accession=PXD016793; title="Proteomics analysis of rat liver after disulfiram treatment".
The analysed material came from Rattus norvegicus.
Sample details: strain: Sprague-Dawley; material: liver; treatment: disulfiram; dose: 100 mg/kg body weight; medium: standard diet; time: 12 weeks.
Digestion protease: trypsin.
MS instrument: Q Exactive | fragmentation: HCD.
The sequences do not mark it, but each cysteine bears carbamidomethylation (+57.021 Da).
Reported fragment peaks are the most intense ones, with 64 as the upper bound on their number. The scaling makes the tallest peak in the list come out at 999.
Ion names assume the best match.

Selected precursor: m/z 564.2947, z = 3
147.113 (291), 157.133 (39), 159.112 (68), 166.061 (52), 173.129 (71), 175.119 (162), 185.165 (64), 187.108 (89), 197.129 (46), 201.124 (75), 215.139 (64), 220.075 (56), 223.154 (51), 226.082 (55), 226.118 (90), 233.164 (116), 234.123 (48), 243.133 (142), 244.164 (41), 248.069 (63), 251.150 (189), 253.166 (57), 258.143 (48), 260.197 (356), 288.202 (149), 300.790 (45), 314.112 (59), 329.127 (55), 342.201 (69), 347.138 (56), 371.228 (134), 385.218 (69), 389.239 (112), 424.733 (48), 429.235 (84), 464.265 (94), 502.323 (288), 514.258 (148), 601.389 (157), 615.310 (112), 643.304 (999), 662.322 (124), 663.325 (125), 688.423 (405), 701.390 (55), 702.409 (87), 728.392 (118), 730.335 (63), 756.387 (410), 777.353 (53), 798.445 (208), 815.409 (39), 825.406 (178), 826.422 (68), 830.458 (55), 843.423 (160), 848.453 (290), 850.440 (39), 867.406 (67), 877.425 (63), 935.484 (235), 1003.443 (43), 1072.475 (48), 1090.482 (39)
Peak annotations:
147.113 → y1
260.197 → y2
389.239 → y3
502.323 → y4
601.389 → y5
688.423 → y6
848.453 → y7
424.733 → y7²⁺
935.484 → y8
385.218 → b3
514.258 → b4
643.304 → b5
756.387 → b6
843.423 → b7
1003.443 → b8
1090.482 → b9
371.228 → y3-H2O
253.166 → b2-NH3
825.406 → b7-H2O
1072.475 → b9-H2O
615.310 → a5
728.392 → a6
159.112 → internal SV-CO
173.129 → internal LS-CO
187.108 → internal SV
201.124 → internal LS
215.139 → internal EL-CO
220.075 → internal SC-CO
243.133 → internal EL
248.069 → internal SC
329.127 → internal CSV-H2O
342.201 → internal VLE
347.138 → internal CSV
429.235 → internal SVLE
Proposed sequence: IRDEELSCSVLELK
Reliability: very high
PTMs: only the fixed ones; Formula: C71H123N19O26S; Monoisotopic mass: 1689.8607 Da; Precursor mass error: +0.9 ppm; Intensity explained: 70%; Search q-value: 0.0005; Precursor neutral mass: 1689.862 Da; Specificity: one end was not made by the enzyme